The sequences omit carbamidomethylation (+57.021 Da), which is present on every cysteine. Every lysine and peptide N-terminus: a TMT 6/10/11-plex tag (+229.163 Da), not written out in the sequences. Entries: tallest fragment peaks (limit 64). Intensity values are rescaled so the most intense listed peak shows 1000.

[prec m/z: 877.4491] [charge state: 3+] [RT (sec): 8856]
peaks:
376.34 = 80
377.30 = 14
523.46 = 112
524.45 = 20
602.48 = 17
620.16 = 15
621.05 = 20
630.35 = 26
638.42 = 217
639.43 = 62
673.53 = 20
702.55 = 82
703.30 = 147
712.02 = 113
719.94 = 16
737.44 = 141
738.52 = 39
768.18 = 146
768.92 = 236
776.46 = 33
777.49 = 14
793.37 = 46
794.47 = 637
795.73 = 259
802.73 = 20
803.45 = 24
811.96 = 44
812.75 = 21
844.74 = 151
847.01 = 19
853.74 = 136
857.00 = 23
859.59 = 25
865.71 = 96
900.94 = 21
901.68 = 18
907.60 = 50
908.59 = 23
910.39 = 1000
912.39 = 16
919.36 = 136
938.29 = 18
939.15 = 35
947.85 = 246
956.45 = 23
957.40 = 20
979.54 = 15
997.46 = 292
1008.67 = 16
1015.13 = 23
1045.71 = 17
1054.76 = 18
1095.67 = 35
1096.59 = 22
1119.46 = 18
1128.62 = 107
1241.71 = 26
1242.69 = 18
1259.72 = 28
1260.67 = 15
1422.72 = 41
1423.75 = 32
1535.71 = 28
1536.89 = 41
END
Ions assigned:
y(1)+ 376.34
y(2)+ 523.46
y(2)+ isotope 524.45
b(9)++ 630.35
y(3)+ 638.42
y(3)+ isotope 639.43
b(10)-H2O++ or b(10)-NH3++ 703.30
b(10)++ 712.02
y(4)+ 737.44
y(4)+ isotope 738.52
b(11)++ 768.18
b(5)+ 793.37
y(5)+ 794.47
b(12)++ 811.96
y(6)+ 907.60
y(6)+ isotope 908.59
b(14)-H2O++ or y(14)-H2O++ 910.39
b(14)++ or y(14)++ 919.36
b(15)++ 947.85
b(6)+ 956.45
b(16)++ 997.46
y(7)+ 1008.67
y(8)+ 1095.67
y(8)+ isotope 1096.59
b(9)+ 1259.72
b(9)+ isotope 1260.67
b(10)+ 1422.72
b(10)+ isotope 1423.75
b(11)+ 1535.71
Top hit: FADETYTDSYISTIGVDFK
Confidence: 0.99
Precursor error: +1.9 ppm; From protein: Ras-related protein Rab-1A (PAPYR_3718, A0ABQ8UNY9); Location: 27-45; Precursor neutral mass: 2629.325 Da; Order not shown by the fragments: F1-T5, T7-S9

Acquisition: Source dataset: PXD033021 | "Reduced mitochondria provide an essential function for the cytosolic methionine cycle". The sample was prepared from Paratrimastix pyriformis. Sample details: material: cells; tmt channels: differential centrifugation subcellular fractions (LOPIT). Protease for the digest: trypsin. The fragmentation method was CID, and the measurements were made on Orbitrap Fusion. Expect fragment mass errors of up to 0.5 m/z.